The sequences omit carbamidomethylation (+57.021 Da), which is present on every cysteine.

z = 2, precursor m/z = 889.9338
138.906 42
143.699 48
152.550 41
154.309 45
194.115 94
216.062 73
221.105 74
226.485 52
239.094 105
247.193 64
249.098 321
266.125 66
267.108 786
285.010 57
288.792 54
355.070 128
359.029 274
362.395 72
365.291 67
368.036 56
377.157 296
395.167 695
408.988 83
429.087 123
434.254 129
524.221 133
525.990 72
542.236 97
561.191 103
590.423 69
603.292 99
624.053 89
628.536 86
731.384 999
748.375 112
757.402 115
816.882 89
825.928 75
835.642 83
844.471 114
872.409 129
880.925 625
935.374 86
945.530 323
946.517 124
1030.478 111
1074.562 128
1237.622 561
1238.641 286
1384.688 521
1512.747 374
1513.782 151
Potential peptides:
* EHQFYETLPAEMRK (confidence 99%)
Theoretical neutral mass: 1777.8458 Da
Mass error: +4.1 ppm
Intensity explained: 66%
Backbone bonds with an ion: 9 of 13
Protein match: Inositol hexakisphosphate kinase 2 (IP6K2, Q9UHH9)
Residues: 48-61
Neutral mass: 1777.853 Da
Marked peaks:
m/z 434.254: y3
m/z 731.384: y6
m/z 844.471: y7
m/z 945.530: y8
m/z 1074.562: y9
m/z 1237.622: y10
m/z 1384.688: y11
m/z 1512.747: y12
m/z 267.108: b2
m/z 395.167: b3
m/z 542.236: b4
m/z 816.882: b13++
m/z 748.375: y12-NH3++
m/z 249.098: b2-H2O
m/z 377.157: b3-H2O
m/z 524.221: b4-H2O
m/z 880.925: precursor-H2O++
m/z 266.125: int HQ

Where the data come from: Species of origin: Homo sapiens. Enzyme used for proteolysis: trypsin. The technique used to fragment the peptides was HCD.